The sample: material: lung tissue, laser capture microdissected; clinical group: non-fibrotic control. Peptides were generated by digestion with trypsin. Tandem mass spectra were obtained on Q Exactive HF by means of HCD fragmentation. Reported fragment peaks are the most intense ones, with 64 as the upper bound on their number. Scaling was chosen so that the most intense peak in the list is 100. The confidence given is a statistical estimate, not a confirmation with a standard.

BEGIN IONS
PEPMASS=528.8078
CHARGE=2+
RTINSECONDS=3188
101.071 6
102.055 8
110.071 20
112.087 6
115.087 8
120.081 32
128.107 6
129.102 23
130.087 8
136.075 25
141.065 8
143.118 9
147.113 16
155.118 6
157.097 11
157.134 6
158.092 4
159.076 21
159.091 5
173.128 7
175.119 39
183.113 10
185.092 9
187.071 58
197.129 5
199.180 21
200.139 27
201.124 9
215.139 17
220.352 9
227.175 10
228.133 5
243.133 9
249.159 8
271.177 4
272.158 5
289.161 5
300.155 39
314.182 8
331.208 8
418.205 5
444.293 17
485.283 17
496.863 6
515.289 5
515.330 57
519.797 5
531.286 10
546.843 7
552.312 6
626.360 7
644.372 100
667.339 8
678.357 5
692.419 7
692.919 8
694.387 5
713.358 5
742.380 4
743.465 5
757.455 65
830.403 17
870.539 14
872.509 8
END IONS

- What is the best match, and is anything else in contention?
  GELLEAIK[+27.9949]R
Est. probability: 0.90

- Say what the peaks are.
  E immonium = 102.055, R-NH3 immonium = 112.087, y1-NH3 = 158.092, a2 = 159.076, y1 = 175.119, b2 = 187.071, LL-CO internal = 199.180, EL-CO internal = 215.139, LL internal = 227.175, EL internal = 243.133, a3 = 272.158, b3 = 300.155, y2-NH3 = 314.182, y2 = 331.208, y3 = 444.293, y4 = 515.330, precursor-H2O 2+ = 519.797, y5-H2O = 626.360, y5 = 644.372, y6 = 757.455, y7 = 870.539

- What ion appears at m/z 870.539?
  The signal at m/z 870.539 corresponds to y7, namely the last 7 residues (LLEAIKR), charge 1+.

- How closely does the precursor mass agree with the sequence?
  The error is +3.3 ppm relative to the theoretical m/z of 528.8060.

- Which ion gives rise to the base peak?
  Ion: y5. m/z: 644.372. Corresponds to the last 5 residues (EAIKR), charge 1+.